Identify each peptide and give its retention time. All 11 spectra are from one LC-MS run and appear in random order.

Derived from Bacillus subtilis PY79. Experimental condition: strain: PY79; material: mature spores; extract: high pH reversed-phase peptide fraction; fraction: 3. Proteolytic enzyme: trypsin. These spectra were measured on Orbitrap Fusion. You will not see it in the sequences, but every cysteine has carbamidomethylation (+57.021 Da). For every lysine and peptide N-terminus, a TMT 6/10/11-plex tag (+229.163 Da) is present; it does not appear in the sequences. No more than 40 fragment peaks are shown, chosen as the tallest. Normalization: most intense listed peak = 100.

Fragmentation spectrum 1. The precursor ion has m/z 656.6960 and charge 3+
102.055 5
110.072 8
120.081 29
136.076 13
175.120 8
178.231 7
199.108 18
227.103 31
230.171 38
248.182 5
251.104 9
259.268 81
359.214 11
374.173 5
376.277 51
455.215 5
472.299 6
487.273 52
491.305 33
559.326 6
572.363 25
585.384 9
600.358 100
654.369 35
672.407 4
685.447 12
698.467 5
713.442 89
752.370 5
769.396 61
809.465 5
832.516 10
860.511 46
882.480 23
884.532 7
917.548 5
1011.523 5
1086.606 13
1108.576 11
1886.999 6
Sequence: EQLIFPEIDYDK, 0.99
Matched peaks: 376.277 y1 | 491.305 y2 | 654.369 y3 | 769.396 y4 | 882.480 y5 | 1011.523 y6 | 1108.576 y7 | 359.214 b1 | 487.273 b2 | 600.358 b3 | 713.442 b4 | 860.511 b5 | 1086.606 b7 | 752.370 y4-NH3 | 572.363 a3 | 685.447 a4 | 832.516 a5 | 199.108 internal-PE-CO | 227.103 internal-PE | 374.173 internal-FPE | 455.215 internal-PEID | 102.055 imm(E) | 120.081 imm(F) | 136.076 imm(Y) | 230.171 tag ion
tR = 90.4 min

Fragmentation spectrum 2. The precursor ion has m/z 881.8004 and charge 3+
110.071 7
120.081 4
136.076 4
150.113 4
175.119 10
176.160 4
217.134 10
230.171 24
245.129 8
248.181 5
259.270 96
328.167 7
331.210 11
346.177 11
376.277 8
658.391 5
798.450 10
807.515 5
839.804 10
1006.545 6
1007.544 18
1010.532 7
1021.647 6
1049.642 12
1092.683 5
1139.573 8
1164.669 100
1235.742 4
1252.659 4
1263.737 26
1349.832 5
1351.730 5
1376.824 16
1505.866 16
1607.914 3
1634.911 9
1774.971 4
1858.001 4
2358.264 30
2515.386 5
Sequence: GYKLEDVLEEM(ox)GM(ox)VVEGVR, 0.99
Matched peaks: 175.119 y1 | 331.210 y3 | 658.391 y6 | 807.515 b3 | 1049.642 b5 | 1164.669 b6 | 1263.737 b7 | 1376.824 b8 | 1505.866 b9 | 1634.911 b10 | 798.450 y8-CH4SO | 1774.971 b12-CH4SO | 1021.647 a5 | 1235.742 a7 | 136.076 imm(Y) | 230.171 tag ion
tR = 88.3 min

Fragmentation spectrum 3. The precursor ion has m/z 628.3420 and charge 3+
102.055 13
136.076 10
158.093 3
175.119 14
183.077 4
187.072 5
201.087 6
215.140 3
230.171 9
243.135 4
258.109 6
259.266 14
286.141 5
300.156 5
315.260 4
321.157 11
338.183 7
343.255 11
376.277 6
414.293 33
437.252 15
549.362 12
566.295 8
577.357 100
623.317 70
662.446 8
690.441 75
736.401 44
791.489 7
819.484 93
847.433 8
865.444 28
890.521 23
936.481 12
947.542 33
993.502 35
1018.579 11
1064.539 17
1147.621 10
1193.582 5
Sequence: LAYIEAGAELGEVYR, 0.99
Matched peaks: 175.119 y1 | 338.183 y2 | 437.252 y3 | 566.295 y4 | 623.317 y5 | 736.401 y6 | 865.444 y7 | 936.481 y8 | 993.502 y9 | 1064.539 y10 | 1193.582 y11 | 343.255 b1 | 414.293 b2 | 577.357 b3 | 690.441 b4 | 819.484 b5 | 890.521 b6 | 947.542 b7 | 1018.579 b8 | 1147.621 b9 | 158.093 y1-NH3 | 321.157 y2-NH3 | 847.433 y7-H2O | 315.260 a1 | 549.362 a3 | 662.446 a4 | 791.489 a5 | 183.077 internal-EA-H2O | 187.072 internal-GE | 201.087 internal-EA | 215.140 internal-IE-CO | 243.135 internal-IE | 258.109 internal-EAG | 286.141 internal-GEV | 300.156 internal-ELG | 102.055 imm(E) | 136.076 imm(Y) | 230.171 tag ion
tR = 90.4 min

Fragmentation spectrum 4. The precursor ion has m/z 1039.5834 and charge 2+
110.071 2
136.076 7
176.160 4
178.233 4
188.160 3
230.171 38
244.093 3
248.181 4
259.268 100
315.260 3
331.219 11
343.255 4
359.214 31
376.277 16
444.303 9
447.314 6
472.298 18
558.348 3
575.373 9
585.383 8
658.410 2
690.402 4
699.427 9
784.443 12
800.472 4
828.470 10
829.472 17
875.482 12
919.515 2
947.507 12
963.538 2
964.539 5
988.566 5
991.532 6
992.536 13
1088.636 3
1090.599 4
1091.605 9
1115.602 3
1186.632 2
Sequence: EILNEYVIGQDQAK, 0.99
Matched peaks: 376.277 y1 | 447.314 y2 | 575.373 y3 | 690.402 y4 | 875.482 y6 | 988.566 y7 | 359.214 b1 | 472.298 b2 | 585.383 b3 | 699.427 b4 | 828.470 b5 | 991.532 b6 | 1090.599 b7 | 558.348 y3-NH3 | 331.219 a1 | 444.303 a2 | 800.472 a5 | 963.538 a6 | 244.093 internal-NE | 136.076 imm(Y) | 230.171 tag ion
tR = 77.0 min

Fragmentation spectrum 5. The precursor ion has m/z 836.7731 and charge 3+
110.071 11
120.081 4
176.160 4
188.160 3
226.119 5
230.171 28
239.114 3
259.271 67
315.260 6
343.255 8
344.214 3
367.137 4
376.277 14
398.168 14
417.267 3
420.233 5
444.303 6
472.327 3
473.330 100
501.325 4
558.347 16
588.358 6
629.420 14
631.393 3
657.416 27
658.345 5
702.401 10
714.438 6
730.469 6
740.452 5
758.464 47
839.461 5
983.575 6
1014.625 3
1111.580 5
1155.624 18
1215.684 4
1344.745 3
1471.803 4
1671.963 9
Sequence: LTGGVTPQGDLEGNTHNDPK, 0.99
Matched peaks: 376.277 y1 | 473.330 y2 | 588.358 y3 | 702.401 y4 | 839.461 y5 | 420.233 y5++ | 1111.580 y8 | 343.255 b1 | 444.303 b2 | 501.325 b3 | 558.347 b4 | 657.416 b5 | 758.464 b6 | 983.575 b8 | 1155.624 b10 | 740.452 b6-H2O | 315.260 a1 | 629.420 a5 | 730.469 a6 | 226.119 internal-PQ | 239.114 internal-TH | 367.137 internal-HND | 398.168 internal-PQGD | 110.071 imm(H) | 230.171 tag ion
tR = 46.8 min

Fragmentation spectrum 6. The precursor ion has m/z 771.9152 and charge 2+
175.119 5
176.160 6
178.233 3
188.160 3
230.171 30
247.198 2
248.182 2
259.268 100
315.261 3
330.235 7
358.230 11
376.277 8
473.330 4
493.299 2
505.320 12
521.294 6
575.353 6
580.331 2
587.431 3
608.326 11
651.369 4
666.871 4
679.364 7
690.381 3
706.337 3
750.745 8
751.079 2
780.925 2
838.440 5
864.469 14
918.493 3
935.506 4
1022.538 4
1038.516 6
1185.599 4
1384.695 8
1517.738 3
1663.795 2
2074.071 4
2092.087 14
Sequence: QYSAPFDEK, 0.99
Matched peaks: 376.277 y1 | 505.320 y2 | 864.469 y5 | 935.506 y6 | 1022.538 y7 | 1185.599 y8 | 358.230 b1 | 521.294 b2 | 608.326 b3 | 679.364 b4 | 1038.516 b7 | 330.235 a1 | 493.299 a2 | 580.331 a3 | 651.369 a4 | 230.171 tag ion
tR = 48.1 min

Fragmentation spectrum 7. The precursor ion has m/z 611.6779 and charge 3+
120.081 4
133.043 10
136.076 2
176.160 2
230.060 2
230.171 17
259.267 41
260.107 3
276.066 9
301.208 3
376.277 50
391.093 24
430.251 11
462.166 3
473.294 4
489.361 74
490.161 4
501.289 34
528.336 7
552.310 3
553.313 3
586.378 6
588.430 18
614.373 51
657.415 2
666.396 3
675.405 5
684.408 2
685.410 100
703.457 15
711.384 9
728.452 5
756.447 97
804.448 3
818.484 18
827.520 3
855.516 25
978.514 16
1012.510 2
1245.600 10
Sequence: AEAIAAVCDDVLK, 0.99
Matched peaks: 376.277 y1 | 489.361 y2 | 588.430 y3 | 703.457 y4 | 818.484 y5 | 978.514 y6 | 301.208 b1 | 430.251 b2 | 501.289 b3 | 614.373 b4 | 685.410 b5 | 756.447 b6 | 855.516 b7 | 1245.600 b10 | 473.294 a3 | 586.378 a4 | 657.415 a5 | 728.452 a6 | 827.520 a7 | 260.107 internal-VC | 276.066 internal-CD | 391.093 internal-CDD | 490.161 internal-VCDD | 133.043 imm(C(cam)) | 230.171 tag ion
tR = 83.4 min

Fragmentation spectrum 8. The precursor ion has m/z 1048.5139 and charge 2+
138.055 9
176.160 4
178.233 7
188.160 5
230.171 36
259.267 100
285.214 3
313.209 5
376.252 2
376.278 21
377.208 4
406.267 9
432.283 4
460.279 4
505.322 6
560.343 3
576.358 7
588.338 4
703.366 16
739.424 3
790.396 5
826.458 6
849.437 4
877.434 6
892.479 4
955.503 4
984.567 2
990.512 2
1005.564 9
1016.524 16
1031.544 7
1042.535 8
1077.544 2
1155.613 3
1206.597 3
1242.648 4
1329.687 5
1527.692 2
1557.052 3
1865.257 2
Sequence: M(ox)FQDSSLSESYAEK, 0.99
Matched peaks: 376.278 y1 | 505.322 y2 | 576.358 y3 | 739.424 y4 | 826.458 y5 | 955.503 y6 | 1042.535 y7 | 1155.613 y8 | 1242.648 y9 | 1329.687 y10 | 377.208 b1 | 460.279 b2-CH4SO | 588.338 b3-CH4SO | 703.366 b4-CH4SO | 790.396 b5-CH4SO | 877.434 b6-CH4SO | 990.512 b7-CH4SO | 1077.544 b8-CH4SO | 1206.597 b9-CH4SO | 1016.524 p-CH4SO++ | 230.171 tag ion
tR = 54.8 min

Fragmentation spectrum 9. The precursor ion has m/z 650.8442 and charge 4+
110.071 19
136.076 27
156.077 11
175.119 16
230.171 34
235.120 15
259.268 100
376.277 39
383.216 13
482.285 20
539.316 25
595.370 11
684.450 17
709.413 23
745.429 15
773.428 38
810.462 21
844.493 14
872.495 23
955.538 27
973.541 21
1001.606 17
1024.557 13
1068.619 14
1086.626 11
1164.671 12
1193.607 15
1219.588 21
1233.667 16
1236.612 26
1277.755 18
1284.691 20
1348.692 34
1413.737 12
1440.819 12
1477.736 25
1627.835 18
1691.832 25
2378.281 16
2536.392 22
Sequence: HTAPHVTLM(ox)DEVDVTNLVAHR, 0.99
Matched peaks: 175.119 y1 | 383.216 y3 | 482.285 y4 | 595.370 y5 | 709.413 y6 | 810.462 y7 | 1024.557 y9 | 539.316 b3 | 773.428 b5 | 872.495 b6 | 973.541 b7 | 1086.626 b8 | 1233.667 b9 | 1348.692 b10 | 1477.736 b11 | 1691.832 b13 | 955.538 b7-H2O | 1068.619 b8-H2O | 1284.691 b10-CH4SO | 1413.737 b11-CH4SO | 1627.835 b13-CH4SO | 745.429 a5 | 235.120 internal-PH | 110.071 imm(H) | 230.171 tag ion
tR = 64.7 min

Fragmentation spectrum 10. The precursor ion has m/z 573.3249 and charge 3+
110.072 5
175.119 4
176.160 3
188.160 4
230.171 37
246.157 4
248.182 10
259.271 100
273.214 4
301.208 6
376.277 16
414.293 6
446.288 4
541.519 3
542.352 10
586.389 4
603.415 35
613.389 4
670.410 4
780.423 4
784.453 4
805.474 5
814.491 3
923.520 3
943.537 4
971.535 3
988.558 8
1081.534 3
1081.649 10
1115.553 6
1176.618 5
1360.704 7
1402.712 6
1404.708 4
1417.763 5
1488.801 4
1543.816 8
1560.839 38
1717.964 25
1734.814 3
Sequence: ALQAGNESDARK, 0.99
Matched peaks: 376.277 y1 | 603.415 y3 | 805.474 y5 | 1176.618 y9 | 1417.763 y11 | 301.208 b1 | 414.293 b2 | 542.352 b3 | 613.389 b4 | 670.410 b5 | 784.453 b6 | 1115.553 b9 | 586.389 y3-NH3 | 273.214 a1 | 1717.964 p | 230.171 tag ion
tR = 23.5 min

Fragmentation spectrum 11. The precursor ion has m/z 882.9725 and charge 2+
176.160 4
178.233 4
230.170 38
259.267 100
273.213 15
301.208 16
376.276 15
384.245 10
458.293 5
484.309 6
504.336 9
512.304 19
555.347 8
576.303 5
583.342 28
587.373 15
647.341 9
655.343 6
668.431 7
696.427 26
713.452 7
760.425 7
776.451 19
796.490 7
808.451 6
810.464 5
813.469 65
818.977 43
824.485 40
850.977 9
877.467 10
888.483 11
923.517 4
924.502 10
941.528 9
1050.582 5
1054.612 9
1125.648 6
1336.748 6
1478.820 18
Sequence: AM(ox)QALQPEM(ox)QK, 0.99
Matched peaks: 376.276 y1 | 504.336 y2 | 877.467 y5 | 301.208 b1 | 576.303 b3 | 647.341 b4 | 760.425 b5 | 888.483 b6 | 587.373 y3-CH4SO | 813.469 y5-CH4SO | 941.528 y6-CH4SO | 1054.612 y7-CH4SO | 1125.648 y8-CH4SO | 384.245 b2-CH4SO | 512.304 b3-CH4SO | 583.342 b4-CH4SO | 696.427 b5-CH4SO | 824.485 b6-CH4SO | 1050.582 b8-CH4SO | 273.213 a1 | 850.977 p-CH4SO++ | 230.170 tag ion
tR = 32.2 min